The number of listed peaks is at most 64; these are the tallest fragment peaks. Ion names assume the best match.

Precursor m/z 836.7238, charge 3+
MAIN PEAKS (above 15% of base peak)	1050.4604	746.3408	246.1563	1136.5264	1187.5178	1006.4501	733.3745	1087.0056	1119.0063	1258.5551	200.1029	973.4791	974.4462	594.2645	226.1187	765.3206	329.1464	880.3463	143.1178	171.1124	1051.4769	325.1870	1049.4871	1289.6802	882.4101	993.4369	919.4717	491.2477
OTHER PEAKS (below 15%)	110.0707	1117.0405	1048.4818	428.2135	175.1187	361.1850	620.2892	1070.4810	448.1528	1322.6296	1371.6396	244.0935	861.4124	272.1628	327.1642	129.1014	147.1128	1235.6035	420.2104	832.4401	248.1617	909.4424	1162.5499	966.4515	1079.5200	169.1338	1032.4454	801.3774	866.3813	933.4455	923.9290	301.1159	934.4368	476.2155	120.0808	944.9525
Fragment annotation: y1+ = 175.1187, y2+ = 246.1563, y3+ = 361.1850, y4+ = 476.2155, y7+ = 765.3206, y8+ = 880.3463, y9+ = 993.4369, y10+ = 1050.4604, y11+ = 1187.5178, y11++ = 594.2645, y12+ = 1258.5551, y13+ = 1371.6396, y16++ = 882.4101, y18++ = 1006.4501, y19++ = 1070.4810, y20++ = 1119.0063, y20+++ = 746.3408, b2+ = 171.1124, b3+ = 272.1628, y10-H2O+ = 1032.4454, y18-CH4SO++ = 974.4462, y20-CH4SO++ = 1087.0056, a2+ = 143.1178, internal-PQ = 226.1187, internal-TPQT = 428.2135, immonium H = 110.0707
Match: GLTPQTM[Oxidation]YTQIAHGIDSAMDDAR
Probability: 99%
Modifications: oxidation on M7
Calculated monoisotopic mass: 2507.1421 Da
Precursor mass error: +3.0 ppm
Explained intensity: 56%
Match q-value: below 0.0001
Protein: Serine aminopeptidase S33 domain-containing protein (TGME49_286580, S8F5C0)
Residues: 374-396
Taxon: Toxoplasma gondii
Precursor neutral mass: 2507.150 Da
Order not fixed by the main ion series: G1-L2, T6-M7, Y8-Q10, S17-M19
Probably co-isolated: NADM[Oxidation]PEDLQQDAIDC[Carbamidomethyl]ANQALEK [z=3] - y1+ = 147.1128, b3+ = 301.1159, b4+ = 448.1528, y8+ = 933.4455, y9+ = 1048.4818

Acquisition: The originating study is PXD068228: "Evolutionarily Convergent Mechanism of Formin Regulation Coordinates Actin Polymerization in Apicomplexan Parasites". The sample under study is from Toxoplasma gondii ME49. The sample: strain: ME49; extract: in-gel tryptic digest. Cleaved with trypsin. MS instrument: Orbitrap Eclipse.